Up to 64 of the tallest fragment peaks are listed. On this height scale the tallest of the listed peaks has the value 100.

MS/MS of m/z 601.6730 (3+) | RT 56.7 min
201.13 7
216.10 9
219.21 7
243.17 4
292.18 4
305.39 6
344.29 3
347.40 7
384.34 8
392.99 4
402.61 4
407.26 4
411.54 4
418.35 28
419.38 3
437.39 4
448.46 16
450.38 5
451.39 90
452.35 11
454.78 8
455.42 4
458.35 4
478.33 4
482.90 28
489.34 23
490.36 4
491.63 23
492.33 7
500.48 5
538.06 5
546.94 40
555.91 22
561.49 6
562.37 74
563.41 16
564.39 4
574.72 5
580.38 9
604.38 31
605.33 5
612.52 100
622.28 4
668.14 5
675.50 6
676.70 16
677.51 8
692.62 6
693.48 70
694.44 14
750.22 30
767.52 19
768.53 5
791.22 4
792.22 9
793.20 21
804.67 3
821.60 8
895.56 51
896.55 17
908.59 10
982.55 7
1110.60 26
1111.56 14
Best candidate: [+304.2054]-LADYQSQLEK[+304.2054] (confident, 99%)
Cleavages seen: 9 of 9
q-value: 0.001
From protein: Utrophin (Utrn, G3V7L1)
Residues: 1099-1108
Precursor neutral mass: 1801.997 Da
Peak assignments:
201.13 7 ?
216.10 9 ?
219.21 7 ?
243.17 4 ?
292.18 4 ?
305.39 6 ?
344.29 3 ?
347.40 7 y3 2+
384.34 8 b4 2+
392.99 4 ?
402.61 4 ?
407.26 4 ?
411.54 4 ?
418.35 28 b1
419.38 3 b1 isotope
437.39 4 ?
448.46 16 b5 2+
450.38 5 ?
451.39 90 y1
452.35 11 y1 isotope
454.78 8 y5 2+
455.42 4 ?
458.35 4 ?
478.33 4 ?
482.90 28 b6-H2O 2+
489.34 23 b2
490.36 4 b2 isotope
491.63 23 b6 2+
492.33 7 ?
500.48 5 ?
538.06 5 ?
546.94 40 b7-H2O 2+
555.91 22 b7 2+
561.49 6 ?
562.37 74 y2-H2O
563.41 16 ?
564.39 4 ?
574.72 5 ?
580.38 9 y2
604.38 31 b3
605.33 5 b3 isotope
612.52 100 b8 2+
622.28 4 ?
668.14 5 ?
675.50 6 y3-H2O
676.70 16 b9 2+
677.51 8 ?
692.62 6 ?
693.48 70 y3
694.44 14 y3 isotope
750.22 30 ?
767.52 19 b4
768.53 5 b4 isotope
791.22 4 ?
792.22 9 ?
793.20 21 ?
804.67 3 ?
821.60 8 y4
895.56 51 b5
896.55 17 b5 isotope
908.59 10 y5
982.55 7 b6
1110.60 26 b7
1111.56 14 b7 isotope

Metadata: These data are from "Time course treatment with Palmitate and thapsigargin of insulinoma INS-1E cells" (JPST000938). The sample analysed here came from Rattus rattus. Conditions of this sample: material: INS-1E insulinoma cells; strain: INS-1E. The protease here was trypsin. Setup: LTQ Orbitrap Velos, CID. Fragments were measured at unit resolution, so match them within 0.5 m/z.